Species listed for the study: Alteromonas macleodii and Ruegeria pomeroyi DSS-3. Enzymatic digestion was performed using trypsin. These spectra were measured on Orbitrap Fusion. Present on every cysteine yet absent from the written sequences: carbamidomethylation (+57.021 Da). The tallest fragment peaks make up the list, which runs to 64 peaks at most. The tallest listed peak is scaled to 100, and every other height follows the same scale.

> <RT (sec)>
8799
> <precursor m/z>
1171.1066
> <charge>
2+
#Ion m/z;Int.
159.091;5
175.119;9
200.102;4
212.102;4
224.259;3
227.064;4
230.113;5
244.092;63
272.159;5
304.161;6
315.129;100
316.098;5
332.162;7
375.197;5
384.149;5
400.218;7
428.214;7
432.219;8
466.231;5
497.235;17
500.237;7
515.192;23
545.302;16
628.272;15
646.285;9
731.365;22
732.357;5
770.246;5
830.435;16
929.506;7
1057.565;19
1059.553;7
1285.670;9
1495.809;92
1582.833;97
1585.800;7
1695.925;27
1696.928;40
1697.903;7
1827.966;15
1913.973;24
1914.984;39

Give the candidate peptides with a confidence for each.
{"DQAISMISPLIDQVVGELGAER": 0.99}

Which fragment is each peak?
y(1)+ at 175.119; internal QA at 200.102; b(2)-NH3+ at 227.064; b(2)+ at 244.092; internal AIS at 272.159; y(2)+ at 304.161; b(3)+ at 315.129; internal ISM at 332.162; y(3)+ at 375.197; a(4)+ at 400.218; b(4)+ at 428.214; y(4)+ at 432.219; b(5)-H2O+ at 497.235; y(5)+ at 545.302; b(6)-H2O+ at 628.272; b(6)+ at 646.285; y(7)+ at 731.365; y(8)+ at 830.435; y(9)+ at 929.506; y(10)+ at 1057.565; y(12)+ at 1285.670; y(14)+ at 1495.809; y(15)+ at 1582.833; y(16)+ at 1695.925; y(16)+ 13C at 1696.928